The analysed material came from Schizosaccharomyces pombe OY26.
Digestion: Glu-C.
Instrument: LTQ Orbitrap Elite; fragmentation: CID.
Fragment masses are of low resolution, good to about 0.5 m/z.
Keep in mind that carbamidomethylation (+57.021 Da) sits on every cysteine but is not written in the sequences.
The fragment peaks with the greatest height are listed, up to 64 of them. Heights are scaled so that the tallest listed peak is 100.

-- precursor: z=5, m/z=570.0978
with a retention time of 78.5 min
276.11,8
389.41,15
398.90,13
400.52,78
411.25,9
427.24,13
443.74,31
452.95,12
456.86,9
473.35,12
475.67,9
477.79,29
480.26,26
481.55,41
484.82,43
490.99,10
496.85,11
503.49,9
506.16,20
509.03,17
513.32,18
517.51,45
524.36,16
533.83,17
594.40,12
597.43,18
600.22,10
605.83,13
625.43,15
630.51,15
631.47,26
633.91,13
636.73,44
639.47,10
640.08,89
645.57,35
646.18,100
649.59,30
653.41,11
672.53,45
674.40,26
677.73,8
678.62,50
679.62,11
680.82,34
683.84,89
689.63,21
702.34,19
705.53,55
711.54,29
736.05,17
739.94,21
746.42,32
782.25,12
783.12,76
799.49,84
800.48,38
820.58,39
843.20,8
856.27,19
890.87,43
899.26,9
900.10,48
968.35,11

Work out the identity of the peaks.
y_2 +KE 276.11; y_3 +L 389.41; y_5 +EI 631.47; y_6 +A 702.34; y_7 +P 799.49; y_7^2+ 400.52; y_13^2+ 746.42; b_5 427.24; b_6 +P 524.36; b_7 +E 653.41; b_10^2+ +KDH 517.51; b_11^2+ +C 597.43; b_12^2+ +Y 678.62; b_15^2+ +LQL 856.27; b_17^2+ +SH 968.35; y_11^2+ or a_7 625.43; y_12^2+ or y_17^3+ 689.63; y_7 isotope 800.48

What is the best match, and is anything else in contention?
{"GRGVGPEKDHCYLQLSHLPAEILKE": 0.99}